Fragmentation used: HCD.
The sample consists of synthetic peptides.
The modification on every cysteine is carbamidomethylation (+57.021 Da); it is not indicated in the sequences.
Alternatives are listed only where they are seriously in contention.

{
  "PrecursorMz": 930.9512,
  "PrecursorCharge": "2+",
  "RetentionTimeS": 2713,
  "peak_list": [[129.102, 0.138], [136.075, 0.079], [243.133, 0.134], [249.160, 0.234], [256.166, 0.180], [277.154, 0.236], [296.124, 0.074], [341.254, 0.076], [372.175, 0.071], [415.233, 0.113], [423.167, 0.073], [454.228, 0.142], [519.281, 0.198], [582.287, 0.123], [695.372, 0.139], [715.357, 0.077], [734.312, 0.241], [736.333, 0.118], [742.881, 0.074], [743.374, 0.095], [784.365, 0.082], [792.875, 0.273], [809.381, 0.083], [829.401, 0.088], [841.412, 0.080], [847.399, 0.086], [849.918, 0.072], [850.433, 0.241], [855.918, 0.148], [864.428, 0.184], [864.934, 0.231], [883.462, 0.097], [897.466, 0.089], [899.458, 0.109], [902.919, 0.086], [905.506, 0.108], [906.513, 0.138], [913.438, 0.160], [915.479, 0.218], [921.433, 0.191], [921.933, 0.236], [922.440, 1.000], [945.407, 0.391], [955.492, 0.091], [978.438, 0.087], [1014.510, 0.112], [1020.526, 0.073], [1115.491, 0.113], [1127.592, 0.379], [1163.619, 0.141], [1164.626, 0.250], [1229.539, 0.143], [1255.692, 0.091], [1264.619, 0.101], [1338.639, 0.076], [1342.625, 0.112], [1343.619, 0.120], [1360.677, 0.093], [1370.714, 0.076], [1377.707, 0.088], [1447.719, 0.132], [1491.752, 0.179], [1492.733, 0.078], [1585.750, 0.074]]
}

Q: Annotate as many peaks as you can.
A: 136.075 [immonium Y], 243.133 [internal IE], 249.160 [a2], 277.154 [b2], 519.281 [b4], 734.312 [y6], 736.333 [y12^2], 742.881 [b12^2], 784.365 [y13-17^2], 792.875 [y13^2], 847.399 [y7], 855.918 [b14-17^2], 864.428 [b14^2], 864.934 [b14^2+i], 883.462 [b7], 921.933 [precursor-18^2], 922.440 [precursor-17^2], 978.438 [y8], 1014.510 [b8], 1115.491 [y9], 1127.592 [b9], 1229.539 [y10], 1255.692 [b10], 1342.625 [y11], 1343.619 [y11+i], 1370.714 [b11]

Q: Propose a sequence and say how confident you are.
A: YIIELNHMIKDNGWD
ID confidence: confident, 99%
Other possibilities: none close